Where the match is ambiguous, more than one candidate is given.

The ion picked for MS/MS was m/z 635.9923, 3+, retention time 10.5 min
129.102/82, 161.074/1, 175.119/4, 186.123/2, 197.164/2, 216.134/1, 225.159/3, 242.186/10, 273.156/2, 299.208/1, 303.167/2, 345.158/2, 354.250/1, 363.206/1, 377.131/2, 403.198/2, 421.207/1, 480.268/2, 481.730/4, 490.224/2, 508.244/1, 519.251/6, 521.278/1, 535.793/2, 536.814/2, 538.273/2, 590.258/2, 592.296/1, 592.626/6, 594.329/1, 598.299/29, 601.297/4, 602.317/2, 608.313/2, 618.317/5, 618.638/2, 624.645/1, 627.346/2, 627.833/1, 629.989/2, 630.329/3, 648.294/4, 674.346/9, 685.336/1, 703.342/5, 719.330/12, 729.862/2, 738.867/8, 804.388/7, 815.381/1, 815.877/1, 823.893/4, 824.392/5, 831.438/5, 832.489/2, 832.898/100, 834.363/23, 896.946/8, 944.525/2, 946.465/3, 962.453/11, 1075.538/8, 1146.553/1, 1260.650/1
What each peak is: [(175.119, "y1 +R"), (519.251, "y4 +SQE"), (648.294, "y5 +E"), (719.330, "y6 +A"), (834.363, "y7 +D"), (962.453, "y8 +K"), (481.730, "y8(2+)"), (1075.538, "y9 +L"), (538.273, "y9(2+)"), (602.317, "y10(2+) +K"), (1260.650, "y11 +G"), (674.346, "y12(2+) +S"), (738.867, "y13(2+) +E"), (804.388, "y14(2+) +M"), (832.898, "y15(2+) +G"), (896.946, "y16(2+) +K"), (598.299, "y16(3+)"), (242.186, "b2 +LK"), (299.208, "b3 +G"), (703.342, "b7"), (831.438, "b8 +K"), (944.525, "b9 +L"), (536.814, "b10(2+) +K"), (594.329, "b11(2+) +D"), (729.862, "y13-H2O(2+)"), (823.893, "y15-H2O(2+)"), (824.392, "y15-NH3(2+)"), (225.159, "b2-NH3"), (685.336, "b7-H2O"), (629.989, "precursor-H2O(3+)"), (186.123, "internal-KG"), (273.156, "internal-SGK"), (630.329, "precursor-H2O(3+) 13C")]
Proposed peptide: LKGMESGKLKDAESQER [90%]
Modifications: none
Theoretical neutral mass: 1904.9626 Da
Precursor error: -3.9 ppm
Intensity explained: 68%
Bond coverage: 14 of 16
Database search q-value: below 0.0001
Protein's organism: Akkermansia muciniphila
Precursor neutral mass: 1904.955 Da

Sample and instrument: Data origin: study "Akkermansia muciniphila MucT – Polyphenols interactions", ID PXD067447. The sample was obtained from Akkermansia muciniphila ATCC BAA-835. Sample details: strain: MucT (ATCC BAA-835); material: cells; medium: basal medium; treatment: vehicle control; time: 21 h. Enzyme used for proteolysis: trypsin. The fragmentation method was HCD, and the measurements were made on Orbitrap Exploris 480.